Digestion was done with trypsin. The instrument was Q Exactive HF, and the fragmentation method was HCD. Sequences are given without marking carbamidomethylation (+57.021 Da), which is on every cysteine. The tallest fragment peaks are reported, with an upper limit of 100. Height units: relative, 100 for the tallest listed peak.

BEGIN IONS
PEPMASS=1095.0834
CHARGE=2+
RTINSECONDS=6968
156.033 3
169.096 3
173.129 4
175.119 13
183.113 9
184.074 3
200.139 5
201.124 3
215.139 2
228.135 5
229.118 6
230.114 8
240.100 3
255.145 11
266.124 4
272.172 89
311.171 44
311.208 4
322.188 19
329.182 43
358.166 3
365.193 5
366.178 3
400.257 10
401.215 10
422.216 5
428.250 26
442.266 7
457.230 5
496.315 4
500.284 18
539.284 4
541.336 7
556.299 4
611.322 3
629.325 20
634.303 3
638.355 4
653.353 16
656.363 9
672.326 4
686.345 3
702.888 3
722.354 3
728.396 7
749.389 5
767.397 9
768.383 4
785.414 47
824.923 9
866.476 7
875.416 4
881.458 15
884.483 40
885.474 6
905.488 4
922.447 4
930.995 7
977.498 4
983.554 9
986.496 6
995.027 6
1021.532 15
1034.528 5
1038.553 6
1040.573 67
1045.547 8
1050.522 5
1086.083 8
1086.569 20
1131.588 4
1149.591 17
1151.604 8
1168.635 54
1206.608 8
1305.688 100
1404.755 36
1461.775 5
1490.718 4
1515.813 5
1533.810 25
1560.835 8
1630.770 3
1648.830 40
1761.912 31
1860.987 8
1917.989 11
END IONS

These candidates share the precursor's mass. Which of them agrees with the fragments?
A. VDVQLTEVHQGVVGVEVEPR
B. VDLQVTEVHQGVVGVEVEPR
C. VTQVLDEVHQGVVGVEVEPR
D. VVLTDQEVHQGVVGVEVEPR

C; VTQVLDEVHQGVVGVEVEPR. Count of matched b and y ions: 25 for A, 25 for B, 36 for C and 25 for D.

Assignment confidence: 0.99
Explained peaks:
173.129	a2
175.119	y1
183.113	b2-H2O
200.139	internal-QV-CO
201.124	b2
228.135	internal-QV
229.118	internal-LD
230.114	internal-TQ
255.145	y2-NH3
266.124	internal-HQ
272.172	y2
311.171	b3-H2O
329.182	b3
365.193	internal-VHQ
366.178	internal-EVH
400.257	a4
401.215	y3
422.216	internal-VHQG
428.250	b4
442.266	internal-TQVL
457.230	internal-VLDE
500.284	y4
541.336	b5
611.322	y5-H2O
629.325	y5
638.355	b6-H2O
653.353	b12^2
656.363	b6
702.888	b13^2
728.396	y6
767.397	y14^2
768.383	b7-NH3
785.414	b7
824.923	y15^2
881.458	y16^2
884.483	b8
930.995	y17^2
983.554	y9
995.027	y18^2
1021.532	b9
1040.573	y10
1045.547	y19^2
1086.083	p-H2O^2
1086.569	p-NH3^2
1131.588	b10-H2O
1149.591	b10
1151.604	y11-NH3
1168.635	y11
1206.608	b11
1305.688	b12
1404.755	b13
1461.775	b14
1515.813	y14-H2O
1533.810	y14
1560.835	b15
1648.830	y15
1761.912	y16
1860.987	y17
1917.989	b18